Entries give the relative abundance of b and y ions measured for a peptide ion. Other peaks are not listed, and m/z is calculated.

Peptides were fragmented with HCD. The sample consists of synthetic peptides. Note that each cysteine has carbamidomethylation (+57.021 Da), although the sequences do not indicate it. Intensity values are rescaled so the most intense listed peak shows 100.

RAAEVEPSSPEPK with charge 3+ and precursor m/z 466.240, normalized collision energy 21
214.616 = 1 b4²⁺;
244.166 = 10 y2;
264.150 = 6 b5²⁺;
299.183 = 1 b3;
328.672 = 11 b6²⁺;
371.193 = 100 y7²⁺;
428.225 = 40 b4;
435.714 = 1 y8²⁺;
470.261 = 10 y4;
527.294 = 75 b5;
557.293 = 9 y5;
644.325 = 12 y6;
656.336 = 70 b6;
741.378 = 87 y7;
870.420 = 2 y8

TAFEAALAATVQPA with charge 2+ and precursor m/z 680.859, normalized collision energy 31
173.092 = 3 b2;
187.108 = 100 y2;
315.166 = 6 y3;
449.203 = 1 b4;
520.240 = 3 b5;
586.320 = 2 y6;
591.277 = 6 b6;
704.361 = 3 b7;
775.398 = 11 b8;
846.436 = 5 b9;
947.483 = 2 b10

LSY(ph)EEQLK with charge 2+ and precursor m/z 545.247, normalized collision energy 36
147.113 = 54 y1;
201.123 = 25 b2;
260.197 = 29 y2;
388.255 = 19 y3;
444.153 = 12 b3;
488.705 = 19 y7²⁺;
517.298 = 31 y4;
573.196 = 11 b4;
646.341 = 38 y5;
702.238 = 6 b5;
830.297 = 14 b6;
889.370 = 48 y6;
976.402 = 100 y7

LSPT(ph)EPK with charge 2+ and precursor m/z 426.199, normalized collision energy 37
147.113 = 10 y1;
201.123 = 18 b2;
244.166 = 100 y2;
326.141 = 17 y5²⁺;
373.208 = 4 y3;
738.307 = 1 y6

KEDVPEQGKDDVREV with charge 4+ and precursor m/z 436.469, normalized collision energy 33
118.086 = 12 y1;
187.090 = 2 b3²⁺;
258.145 = 26 b2;
285.150 = 3 b5²⁺;
373.172 = 47 b3;
392.195 = 3 y10³⁺;
403.230 = 29 y3;
424.546 = 33 y11³⁺;
430.727 = 10 y7²⁺;
459.238 = 28 y8²⁺;
472.240 = 100 b4;
502.298 = 70 y4;
506.259 = 7 b9²⁺;
523.267 = 17 y9²⁺;
569.293 = 7 b5;
587.789 = 18 y10²⁺;
617.325 = 23 y5;
621.286 = 2 b11²⁺;
636.315 = 18 y11²⁺;
698.336 = 4 b6;
732.352 = 36 y6;
860.447 = 3 y7;
917.469 = 11 y8;
1045.527 = 2 y9

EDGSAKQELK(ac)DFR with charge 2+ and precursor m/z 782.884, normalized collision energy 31
175.119 = 11 y1;
245.077 = 6 b2;
302.098 = 3 b3;
322.187 = 100 y2;
389.130 = 5 b4;
437.214 = 14 y3;
460.167 = 5 b5;
553.304 = 21 y8²⁺;
588.262 = 5 b6;
588.822 = 10 y9²⁺;
607.320 = 16 y4;
632.338 = 8 y10²⁺;
660.849 = 46 y11²⁺;
716.321 = 9 b7;
718.362 = 13 y12²⁺;
720.404 = 27 y5;
845.364 = 5 b8;
849.446 = 47 y6;
958.448 = 2 b9;
977.505 = 73 y7;
1105.600 = 34 y8;
1176.637 = 14 y9;
1243.580 = 16 b11;
1320.691 = 2 y11

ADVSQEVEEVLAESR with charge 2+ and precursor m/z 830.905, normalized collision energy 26
175.119 = 5 y1;
187.071 = 7 b2;
262.151 = 34 y2;
286.140 = 25 b3;
373.172 = 18 b4;
391.194 = 33 y3;
462.231 = 60 y4;
501.230 = 13 b5;
575.315 = 56 y5;
630.273 = 35 b6;
644.823 = 7 y11²⁺;
674.383 = 30 y6;
688.339 = 6 y12²⁺;
729.341 = 19 b7;
737.873 = 3 y13²⁺;
803.426 = 39 y7;
858.384 = 6 b8;
932.468 = 100 y8;
987.427 = 13 b9;
1031.537 = 80 y9;
1086.495 = 11 b10;
1160.579 = 67 y10;
1199.579 = 6 b11;
1270.616 = 4 b12;
1288.638 = 25 y11;
1375.670 = 31 y12

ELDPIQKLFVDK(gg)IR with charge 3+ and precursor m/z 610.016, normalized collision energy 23
175.119 = 10 y1;
243.134 = 14 b2;
288.203 = 7 y2;
323.188 = 4 y4²⁺;
358.161 = 13 b3;
372.722 = 11 y5²⁺;
446.256 = 14 y6²⁺;
469.271 = 7 b8²⁺;
502.798 = 2 y7²⁺;
530.341 = 8 y3;
542.805 = 7 b9²⁺;
566.846 = 10 y8²⁺;
592.340 = 5 b10²⁺;
630.875 = 13 y9²⁺;
645.368 = 38 y4;
687.417 = 5 y10²⁺;
696.356 = 3 b6;
735.943 = 100 y11²⁺;
744.436 = 35 y5;
793.457 = 83 y12²⁺;
827.464 = 3 b13²⁺;
891.505 = 18 y6;
937.535 = 6 b8;
1004.589 = 2 y7;
1084.604 = 4 b9

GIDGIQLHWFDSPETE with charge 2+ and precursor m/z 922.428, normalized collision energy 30
148.060 = 26 y1;
171.113 = 18 b2;
249.108 = 100 y2;
286.140 = 17 b3;
343.161 = 28 b4;
378.151 = 3 y3;
456.245 = 11 b5;
475.203 = 92 y4;
562.235 = 16 y5;
584.304 = 9 b6;
641.814 = 2 b11²⁺;
685.330 = 2 b12²⁺;
697.388 = 7 b7;
733.857 = 5 b13²⁺;
798.378 = 4 b14²⁺;
824.331 = 3 y7;
834.447 = 32 b8;
848.902 = 3 b15²⁺;
1010.410 = 4 y8;
1020.526 = 25 b9;
1147.469 = 8 y9;
1167.595 = 18 b10;
1260.553 = 5 y10;
1282.621 = 27 b11;
1369.654 = 43 b12;
1388.612 = 6 y11;
1558.717 = 2 y13;
1595.749 = 12 b14;
1673.744 = 2 y14

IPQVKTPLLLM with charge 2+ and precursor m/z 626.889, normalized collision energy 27
150.058 = 14 y1;
211.144 = 15 b2;
263.142 = 45 y2;
438.271 = 10 b4;
439.279 = 15 b8²⁺;
495.821 = 67 b9²⁺;
552.363 = 53 b10²⁺;
570.346 = 100 y10²⁺;
667.414 = 7 b6;
764.466 = 5 b7;
815.506 = 9 y7;
877.551 = 25 b8;
914.574 = 8 y8;
990.635 = 60 b9;
1042.633 = 16 y9;
1103.719 = 9 b10

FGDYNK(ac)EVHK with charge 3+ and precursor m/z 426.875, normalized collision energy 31
147.113 = 64 y1;
205.097 = 29 b2;
284.172 = 98 y2;
320.124 = 43 b3;
341.698 = 7 y5²⁺;
383.240 = 38 y3;
398.719 = 54 y6²⁺;
480.251 = 57 y7²⁺;
512.283 = 53 y4;
537.764 = 17 y8²⁺;
566.275 = 49 y9²⁺;
682.388 = 91 y5;
796.431 = 100 y6;
959.495 = 17 y7

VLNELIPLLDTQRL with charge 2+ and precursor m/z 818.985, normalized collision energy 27
213.160 = 4 b2;
327.203 = 4 b3;
456.245 = 13 b4;
478.282 = 2 y8²⁺;
517.309 = 4 y4;
569.329 = 23 b5;
632.336 = 5 y5;
682.413 = 10 b6;
745.420 = 3 y6;
858.504 = 2 y7;
955.557 = 100 y8;
1068.641 = 17 y9;
1181.725 = 6 y10;
1310.768 = 2 y11;
1424.811 = 3 y12

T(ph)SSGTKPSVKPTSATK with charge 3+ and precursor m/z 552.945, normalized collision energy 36
147.113 = 15 y1;
248.160 = 12 y2;
302.669 = 20 y6²⁺;
319.198 = 5 y3;
366.716 = 4 y7²⁺;
406.230 = 10 y4;
459.766 = 1 y9²⁺;
507.277 = 14 y5;
508.293 = 23 y10²⁺;
572.340 = 6 y11²⁺;
604.330 = 100 y6;
622.864 = 1 y12²⁺;
651.375 = 14 y13²⁺;
694.891 = 7 y14²⁺;
732.425 = 14 y7;
738.407 = 8 y15²⁺;
831.493 = 3 y8;
918.525 = 6 y9;
1015.578 = 41 y10

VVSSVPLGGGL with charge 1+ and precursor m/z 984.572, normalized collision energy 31
189.123 = 2 y2;
199.144 = 8 b2;
246.145 = 1 y3;
286.176 = 3 b3;
303.166 = 7 y4;
373.208 = 8 b4;
416.250 = 5 y5;
472.277 = 2 b5;
513.303 = 100 y6;
612.372 = 4 y7